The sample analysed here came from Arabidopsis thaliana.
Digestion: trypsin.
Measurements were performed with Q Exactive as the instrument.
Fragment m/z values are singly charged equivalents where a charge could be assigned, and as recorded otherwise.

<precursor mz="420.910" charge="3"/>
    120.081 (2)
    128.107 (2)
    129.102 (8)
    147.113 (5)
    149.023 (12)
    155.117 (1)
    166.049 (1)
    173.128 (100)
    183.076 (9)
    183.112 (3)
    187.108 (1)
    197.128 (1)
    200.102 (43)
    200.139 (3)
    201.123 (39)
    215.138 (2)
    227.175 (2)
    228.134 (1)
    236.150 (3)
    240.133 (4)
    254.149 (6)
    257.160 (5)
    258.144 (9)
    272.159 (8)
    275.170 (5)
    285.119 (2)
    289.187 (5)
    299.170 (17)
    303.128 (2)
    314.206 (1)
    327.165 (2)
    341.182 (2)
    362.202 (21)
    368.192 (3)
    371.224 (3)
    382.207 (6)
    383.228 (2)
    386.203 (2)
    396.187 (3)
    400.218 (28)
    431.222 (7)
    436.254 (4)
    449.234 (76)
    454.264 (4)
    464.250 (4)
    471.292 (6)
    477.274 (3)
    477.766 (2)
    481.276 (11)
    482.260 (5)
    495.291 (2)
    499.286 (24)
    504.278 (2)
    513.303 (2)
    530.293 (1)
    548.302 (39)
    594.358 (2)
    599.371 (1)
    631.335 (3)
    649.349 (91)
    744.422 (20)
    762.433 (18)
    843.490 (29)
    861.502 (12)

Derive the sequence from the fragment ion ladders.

The neutral mass calculated from the precursor m/z 420.910 and charge 3+ is 1259.708 Da.

y-ion series, C-terminus onward, starting at 19.018 (water plus a proton):
y1 147.113: +128.095 = K
y2 275.170: +128.057 = Q
y3 362.202: +87.032 = S
y4 449.234: +87.032 = S
y5 548.302: +99.068 = V
y6 649.349: +101.047 = T
y7 762.433: +113.084 = L/I
y8 861.502: +99.069 = V
From the last y ion up to MH+: 399.21 = an unresolved gap

b series, N-terminal residue first, counted from a proton (1.007):
b2 201.123: +200.116 = perhaps L/I + S, or T + V (order unknown)
b3 272.159: +71.036 = A
b4 400.218: +128.059 = Q
b5 499.286: +99.068 = V

That gives [200.116 Da]AQVLTVSSQK; these steps do not settle the rest. Each L may be isoleucine.

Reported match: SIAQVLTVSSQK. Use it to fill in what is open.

The gap of 200.116 is SI, calculated 200.116.
Calculated mass 1259.709 Da; observed 1259.708 Da.

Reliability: high, 99%
Assigned peaks:
* 129.102 = y1-H2O
* 147.113 = y1
* 173.128 = a2
* 183.112 = b2-H2O
* 187.108 = int. VS
* 197.128 = int. LT-H2O
* 200.102 = int. AQ
* 200.139 = int. QV-CO
* 201.123 = b2
* 215.138 = int. LT
* 228.134 = int. QV
* 254.149 = b3-H2O
* 257.160 = y2-H2O
* 258.144 = y2-NH3
* 272.159 = b3
* 275.170 = y2
* 285.119 = int. SSQ-H2O
* 299.170 = int. AQV
* 303.128 = int. SSQ
* 314.206 = int. VLT
* 362.202 = y3
* 382.207 = b4-H2O
* 400.218 = b4
* 431.222 = y4-H2O
* 449.234 = y4
* 471.292 = a5
* 481.276 = b5-H2O
* 482.260 = b5-NH3
* 499.286 = b5
* 530.293 = y5-H2O
* 548.302 = y5
* 594.358 = b6-H2O
* 631.335 = y6-H2O
* 649.349 = y6
* 744.422 = y7-H2O
* 762.433 = y7
* 843.490 = y8-H2O
* 861.502 = y8